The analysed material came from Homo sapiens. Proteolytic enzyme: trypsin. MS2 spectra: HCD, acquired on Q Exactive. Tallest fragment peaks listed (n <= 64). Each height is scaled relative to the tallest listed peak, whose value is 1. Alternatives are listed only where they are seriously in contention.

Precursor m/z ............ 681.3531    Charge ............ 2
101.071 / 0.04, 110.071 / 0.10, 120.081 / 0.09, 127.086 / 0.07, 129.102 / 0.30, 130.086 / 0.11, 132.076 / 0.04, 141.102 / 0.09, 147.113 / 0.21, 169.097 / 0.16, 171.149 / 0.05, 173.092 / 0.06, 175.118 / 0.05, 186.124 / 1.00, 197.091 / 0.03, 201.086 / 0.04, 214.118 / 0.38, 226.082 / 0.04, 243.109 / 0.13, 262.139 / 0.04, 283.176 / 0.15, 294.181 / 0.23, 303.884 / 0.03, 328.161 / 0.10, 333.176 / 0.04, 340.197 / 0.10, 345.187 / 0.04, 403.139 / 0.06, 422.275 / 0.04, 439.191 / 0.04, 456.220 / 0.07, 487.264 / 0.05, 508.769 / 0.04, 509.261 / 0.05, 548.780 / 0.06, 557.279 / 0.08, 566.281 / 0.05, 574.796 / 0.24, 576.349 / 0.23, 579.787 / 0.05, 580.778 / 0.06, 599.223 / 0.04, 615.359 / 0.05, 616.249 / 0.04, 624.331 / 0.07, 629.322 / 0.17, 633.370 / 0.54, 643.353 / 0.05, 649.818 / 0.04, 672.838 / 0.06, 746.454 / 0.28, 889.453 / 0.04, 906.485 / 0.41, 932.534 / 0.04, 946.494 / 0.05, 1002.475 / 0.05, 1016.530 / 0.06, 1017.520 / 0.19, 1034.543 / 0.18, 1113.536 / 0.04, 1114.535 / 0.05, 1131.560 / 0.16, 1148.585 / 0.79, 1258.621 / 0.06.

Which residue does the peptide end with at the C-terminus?
K, lysine.

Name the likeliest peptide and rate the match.
NVNQC(+57.02)LGPGKFK (prob. 99%)

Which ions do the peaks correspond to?
186.124,a2
1148.585,y10
633.370,y6
906.485,y8
214.118,b2
129.102,y1-H2O
746.454,y7
574.796,y10++
576.349,y5
294.181,y2
147.113,y1
1017.520,y9-NH3
1034.543,y9
1131.560,y10-NH3
283.176,int. PGK
243.109,int. NQ
130.086,y1-NH3
340.197,int. GPGK
328.161,b3
120.081,imm. F
456.220,b4
624.331,y11++
672.838,p-NH3++
403.139,int. NQC(+57.02)
509.261,y9-NH3++
566.281,y10-NH3++
422.275,y3
101.071,imm. Q
889.453,y8-NH3
439.191,b4-NH3
616.249,b5
599.223,b5-NH3
197.091,b2-NH3